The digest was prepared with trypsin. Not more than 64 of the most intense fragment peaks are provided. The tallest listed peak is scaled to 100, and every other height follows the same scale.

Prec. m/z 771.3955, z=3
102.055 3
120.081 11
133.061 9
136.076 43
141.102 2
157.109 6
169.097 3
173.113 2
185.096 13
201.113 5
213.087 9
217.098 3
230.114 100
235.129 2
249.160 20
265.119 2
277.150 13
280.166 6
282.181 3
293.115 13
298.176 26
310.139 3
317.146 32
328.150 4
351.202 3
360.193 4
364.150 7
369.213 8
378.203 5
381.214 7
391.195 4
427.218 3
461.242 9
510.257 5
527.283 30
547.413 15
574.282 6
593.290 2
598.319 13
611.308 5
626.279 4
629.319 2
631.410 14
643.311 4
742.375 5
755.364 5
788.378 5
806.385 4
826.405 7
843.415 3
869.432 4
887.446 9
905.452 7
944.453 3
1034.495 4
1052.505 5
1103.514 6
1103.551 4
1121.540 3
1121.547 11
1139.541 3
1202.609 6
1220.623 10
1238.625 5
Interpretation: LYTTPETVFSVYEALAPISPN, 99%
Modified residues: none | Elemental formula: C108H162N22O34 | Theoretical neutral mass: 2311.1624 Da | Precursor mass error: +1.0 ppm | Matched intensity: 74% | Measured neutral mass: 2311.165 Da | Termini: one end was not made by the enzyme | Residues the ladder does not order: L1-Y2, T4-T7, F9-S10, Y12-L15, P17-I18
Fragment ions: 133.06 y1, 230.11 y2, 317.15 y3, 527.28 y5, 598.32 y6, 277.15 b2, 378.20 b3, 806.39 b7, 905.45 b8, 1139.54 b10, 1238.63 b11, 213.09 y2-NH3, 510.26 y5-NH3, 360.19 b3-H2O, 461.24 b4-H2O, 788.38 b7-H2O, 887.45 b8-H2O, 1121.55 b10-H2O, 1220.62 b11-H2O, 249.16 a2, 141.10 AP-CO internal, 169.10 AP internal, 265.12 YT internal, 280.17 PIS-H2O internal, 282.18 LAP internal, 293.12 YE internal, 298.18 PIS internal, 310.14 TPE-H2O internal, 328.15 TPE internal, 364.15 YEA internal, 369.21 APIS internal, 427.22 PETV internal, 102.06 E immonium, 120.08 F immonium, 136.08 Y immonium